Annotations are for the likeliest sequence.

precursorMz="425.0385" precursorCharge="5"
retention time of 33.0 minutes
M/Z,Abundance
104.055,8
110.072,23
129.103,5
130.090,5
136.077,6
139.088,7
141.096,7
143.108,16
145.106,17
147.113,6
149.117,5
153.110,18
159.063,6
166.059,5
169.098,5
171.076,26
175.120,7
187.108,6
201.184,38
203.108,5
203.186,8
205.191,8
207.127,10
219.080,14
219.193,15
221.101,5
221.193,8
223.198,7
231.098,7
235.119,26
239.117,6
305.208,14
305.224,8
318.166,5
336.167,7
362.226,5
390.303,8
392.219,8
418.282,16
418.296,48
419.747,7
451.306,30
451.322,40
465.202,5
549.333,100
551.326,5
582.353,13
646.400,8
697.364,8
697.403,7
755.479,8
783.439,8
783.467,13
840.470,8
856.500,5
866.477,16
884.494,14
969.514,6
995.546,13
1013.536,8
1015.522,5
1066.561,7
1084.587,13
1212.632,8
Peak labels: imm M 104.055; imm H 110.072; TE internal 231.098; PH internal 235.119; PHT internal 336.167; a1 390.303; b1 418.296; y1 451.322; b2 549.333; y2 582.353; b3 646.400; b4 783.439; a5 856.500; b5-H2O 866.477; b5 884.494; b6-H2O 995.546; b6 1013.536; b7-H2O 1066.561; b7 1084.587; b8 1212.632
Candidate peptides:
  [iTRAQ8plex]-IMPHTEAQIVDMK[iTRAQ8plex] (0.99)
Mods: an iTRAQ 8-plex tag on the N-terminus and an iTRAQ 8-plex tag on K13; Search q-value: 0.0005; Protein match: Medium-chain acyl-CoA ligase ACSF2, mitochondrial (ACSF2, A0ABI8ADC0); Position in protein: 408-420; Order not shown by the fragments: I9-D11

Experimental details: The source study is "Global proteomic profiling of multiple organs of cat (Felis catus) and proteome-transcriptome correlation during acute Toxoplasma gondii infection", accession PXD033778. Sample origin: Felis catus. Sample conditions: time: 7 days post-infection. Peptides were generated by digestion with trypsin. Instrument: TripleTOF 5600.